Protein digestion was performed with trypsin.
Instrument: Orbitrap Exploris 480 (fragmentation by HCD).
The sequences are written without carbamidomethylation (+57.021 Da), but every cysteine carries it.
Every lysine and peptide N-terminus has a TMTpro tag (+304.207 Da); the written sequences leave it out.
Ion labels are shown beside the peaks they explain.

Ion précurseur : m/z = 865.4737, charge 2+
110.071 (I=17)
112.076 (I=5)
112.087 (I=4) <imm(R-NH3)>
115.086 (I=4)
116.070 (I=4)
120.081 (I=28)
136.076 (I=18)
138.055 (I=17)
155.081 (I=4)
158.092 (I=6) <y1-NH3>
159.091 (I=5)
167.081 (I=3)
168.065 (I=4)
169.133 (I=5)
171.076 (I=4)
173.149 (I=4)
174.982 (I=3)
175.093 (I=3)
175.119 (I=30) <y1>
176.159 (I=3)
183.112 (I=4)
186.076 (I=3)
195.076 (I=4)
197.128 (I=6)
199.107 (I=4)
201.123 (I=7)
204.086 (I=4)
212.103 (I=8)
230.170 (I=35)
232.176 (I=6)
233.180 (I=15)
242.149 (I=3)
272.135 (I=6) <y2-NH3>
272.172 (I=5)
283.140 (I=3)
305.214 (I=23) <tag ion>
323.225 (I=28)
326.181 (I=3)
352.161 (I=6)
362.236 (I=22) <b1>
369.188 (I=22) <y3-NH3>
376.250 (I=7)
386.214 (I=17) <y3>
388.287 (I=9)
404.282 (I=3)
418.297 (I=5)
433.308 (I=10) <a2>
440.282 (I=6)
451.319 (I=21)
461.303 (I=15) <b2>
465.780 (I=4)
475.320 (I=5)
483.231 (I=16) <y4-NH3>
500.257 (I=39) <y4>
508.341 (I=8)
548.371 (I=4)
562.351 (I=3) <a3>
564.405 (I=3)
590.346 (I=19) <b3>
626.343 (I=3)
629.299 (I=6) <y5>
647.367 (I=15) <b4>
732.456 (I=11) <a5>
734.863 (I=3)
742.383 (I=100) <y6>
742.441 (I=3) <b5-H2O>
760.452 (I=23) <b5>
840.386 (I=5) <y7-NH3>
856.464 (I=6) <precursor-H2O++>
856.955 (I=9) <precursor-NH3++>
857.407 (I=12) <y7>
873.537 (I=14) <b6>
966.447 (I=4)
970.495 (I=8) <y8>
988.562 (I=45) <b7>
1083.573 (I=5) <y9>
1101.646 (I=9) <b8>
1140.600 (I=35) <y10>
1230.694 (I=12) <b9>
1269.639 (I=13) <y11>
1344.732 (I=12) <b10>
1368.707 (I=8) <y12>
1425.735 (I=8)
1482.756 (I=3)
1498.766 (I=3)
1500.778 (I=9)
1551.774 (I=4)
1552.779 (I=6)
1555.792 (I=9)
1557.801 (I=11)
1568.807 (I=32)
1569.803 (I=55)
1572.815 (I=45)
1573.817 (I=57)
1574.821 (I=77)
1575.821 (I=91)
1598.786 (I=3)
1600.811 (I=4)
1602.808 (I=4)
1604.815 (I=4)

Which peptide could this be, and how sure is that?
GVEGLIDIENPNR, 99%